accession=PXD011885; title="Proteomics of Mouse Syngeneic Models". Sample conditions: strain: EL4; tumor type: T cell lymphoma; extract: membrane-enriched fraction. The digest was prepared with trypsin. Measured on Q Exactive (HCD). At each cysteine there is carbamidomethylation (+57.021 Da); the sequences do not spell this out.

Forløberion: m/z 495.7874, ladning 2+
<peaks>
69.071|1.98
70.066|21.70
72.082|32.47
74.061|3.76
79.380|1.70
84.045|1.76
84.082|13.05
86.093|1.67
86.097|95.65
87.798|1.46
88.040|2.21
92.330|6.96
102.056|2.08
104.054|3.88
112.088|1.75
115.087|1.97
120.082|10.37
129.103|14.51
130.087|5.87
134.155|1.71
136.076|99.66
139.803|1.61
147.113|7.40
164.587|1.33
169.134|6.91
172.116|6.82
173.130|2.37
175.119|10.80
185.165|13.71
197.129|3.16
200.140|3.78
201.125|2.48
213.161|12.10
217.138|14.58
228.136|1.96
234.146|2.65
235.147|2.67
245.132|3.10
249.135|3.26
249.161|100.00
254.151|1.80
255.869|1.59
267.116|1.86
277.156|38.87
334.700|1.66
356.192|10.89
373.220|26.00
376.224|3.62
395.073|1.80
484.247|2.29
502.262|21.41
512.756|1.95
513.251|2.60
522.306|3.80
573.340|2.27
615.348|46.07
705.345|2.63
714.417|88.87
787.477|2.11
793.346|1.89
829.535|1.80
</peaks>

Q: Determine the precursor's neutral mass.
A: Take the m/z, subtract 1.00728, multiply what remains by 2, and you get 989.560 Da.

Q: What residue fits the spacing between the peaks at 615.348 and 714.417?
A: Subtraction gives 99.069, which matches the residue mass of valine (V) (99.068).

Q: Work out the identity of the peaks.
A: 175.119 is y1 | 373.220 is y3 | 502.262 is y4 | 615.348 is y5 | 714.417 is y6 | 277.156 is b2 | 376.224 is b3 | 356.192 is y3-NH3 | 249.161 is a2 | 185.165 is IV-CO internal | 213.161 is IV internal | 70.066 is imm P | 72.082 is imm V | 74.061 is imm T | 84.045 is imm E-H2O | 86.097 is imm L/I | 102.056 is imm E | 112.088 is imm R-NH3 | 136.076 is imm Y

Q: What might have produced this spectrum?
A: YIVIEPTR
Assignment confidence: confident

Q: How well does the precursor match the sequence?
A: Using the theoretical m/z of 495.7846, one obtains an error of +5.7 ppm.

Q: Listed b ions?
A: b2 and b3.

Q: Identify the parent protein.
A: Transmembrane protein 11, mitochondrial (Tmem11, Q8BK08), residues 57 to 64.

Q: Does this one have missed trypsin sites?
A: No, none.